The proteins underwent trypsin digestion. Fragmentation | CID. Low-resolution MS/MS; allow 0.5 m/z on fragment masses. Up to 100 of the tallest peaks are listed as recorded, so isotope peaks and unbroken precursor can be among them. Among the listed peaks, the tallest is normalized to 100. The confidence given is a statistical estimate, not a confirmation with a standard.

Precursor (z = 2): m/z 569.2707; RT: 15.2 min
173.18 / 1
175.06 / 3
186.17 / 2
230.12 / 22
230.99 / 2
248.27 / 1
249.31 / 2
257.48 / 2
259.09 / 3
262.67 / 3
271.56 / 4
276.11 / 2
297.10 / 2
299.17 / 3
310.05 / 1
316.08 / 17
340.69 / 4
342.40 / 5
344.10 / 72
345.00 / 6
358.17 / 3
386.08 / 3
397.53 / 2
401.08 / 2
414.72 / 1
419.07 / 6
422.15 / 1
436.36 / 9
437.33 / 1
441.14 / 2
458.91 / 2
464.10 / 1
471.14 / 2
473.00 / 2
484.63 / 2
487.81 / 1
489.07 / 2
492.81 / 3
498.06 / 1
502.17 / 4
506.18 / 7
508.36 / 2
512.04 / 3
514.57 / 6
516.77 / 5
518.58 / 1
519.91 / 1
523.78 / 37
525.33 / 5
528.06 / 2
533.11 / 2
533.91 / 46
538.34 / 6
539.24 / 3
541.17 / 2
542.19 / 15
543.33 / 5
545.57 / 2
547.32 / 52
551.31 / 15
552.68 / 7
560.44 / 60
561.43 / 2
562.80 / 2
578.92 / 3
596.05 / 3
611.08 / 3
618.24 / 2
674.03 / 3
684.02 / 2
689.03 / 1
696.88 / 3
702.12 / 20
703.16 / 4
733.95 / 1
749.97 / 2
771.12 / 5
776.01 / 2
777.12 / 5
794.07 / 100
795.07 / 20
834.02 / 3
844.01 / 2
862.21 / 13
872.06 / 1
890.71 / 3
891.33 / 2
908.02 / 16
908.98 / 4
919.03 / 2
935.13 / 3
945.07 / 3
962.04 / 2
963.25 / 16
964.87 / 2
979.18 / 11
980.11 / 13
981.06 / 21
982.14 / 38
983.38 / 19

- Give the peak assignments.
  y1	175.06
y2-NH3	259.09
y2	276.11
a1	316.08
b1	344.10
y6^2+	397.53
y3-NH3	419.07
b2	441.14
b3	542.19
b3 iso1	543.33
prec-H2O^2+	560.44
y4	596.05
b4	702.12
b4 iso1	703.16
y6-NH3	777.12
y6	794.07
y6 iso1	795.07
b5	862.21
b6	963.25

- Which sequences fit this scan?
  [+229.1629]-NPTC[+57.0215]C[+57.0215]TR
Estimated confidence: 0.99
Also possible: n/a

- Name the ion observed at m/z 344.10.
  That's b1 at m/z 344.10, in other words the first residue (N), charge 1+.

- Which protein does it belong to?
  Glypican-5 (Gpc5, Q8CAL5), residues 65 to 71.

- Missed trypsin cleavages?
  No missed cleavages.

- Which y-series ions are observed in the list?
  y1, y2, y4 and y6.